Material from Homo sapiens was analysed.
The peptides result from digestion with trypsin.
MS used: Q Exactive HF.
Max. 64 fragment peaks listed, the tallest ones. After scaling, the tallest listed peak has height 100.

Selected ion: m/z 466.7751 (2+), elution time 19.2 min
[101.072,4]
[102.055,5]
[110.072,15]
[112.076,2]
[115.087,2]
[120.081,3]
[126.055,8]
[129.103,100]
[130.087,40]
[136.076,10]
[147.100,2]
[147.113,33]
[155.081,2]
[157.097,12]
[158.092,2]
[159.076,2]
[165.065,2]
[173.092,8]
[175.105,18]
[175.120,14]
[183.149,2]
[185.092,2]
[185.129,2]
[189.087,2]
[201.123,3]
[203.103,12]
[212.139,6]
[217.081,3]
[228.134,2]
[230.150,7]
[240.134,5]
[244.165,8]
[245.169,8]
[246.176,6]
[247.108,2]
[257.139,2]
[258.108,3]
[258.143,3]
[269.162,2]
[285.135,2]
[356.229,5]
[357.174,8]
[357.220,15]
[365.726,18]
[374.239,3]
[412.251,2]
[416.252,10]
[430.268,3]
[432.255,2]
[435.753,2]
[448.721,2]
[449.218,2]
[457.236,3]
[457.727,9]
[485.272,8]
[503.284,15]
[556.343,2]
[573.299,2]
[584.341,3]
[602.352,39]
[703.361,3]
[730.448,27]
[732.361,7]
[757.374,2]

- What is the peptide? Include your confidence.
  TTKVEQVK
Match confidence: near certain

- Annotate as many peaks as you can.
  y_1-18 at 129.103, y_1-17 at 130.087, y_5 at 602.352, y_1 at 147.113, y_6 at 730.448, y_6^2 at 365.726, a_2 at 175.105, y_4 at 503.284, b_2 at 203.103, y_7^2 at 416.252, int VEQ at 357.174, y_4-18 at 485.272, int TK at 230.150, int TK-18 at 212.139, Imm-E at 102.055, y_3-18 at 356.229, Imm-Q at 101.072, int EQ at 258.108, y_5-18 at 584.341, b_4 at 430.268, y_3 at 374.239, b_2-18 at 185.092, b_4-18 at 412.251, int QV at 228.134

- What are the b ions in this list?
  b2 and b4.

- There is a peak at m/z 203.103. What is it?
  Ion b_2 is the peak at m/z 203.103: the first 2 residues (TT), charge 1+.

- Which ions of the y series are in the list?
  y1, y3, y4, y5, y6 and y7.

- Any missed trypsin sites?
  Missed cleavages: 1; C-terminal to K3.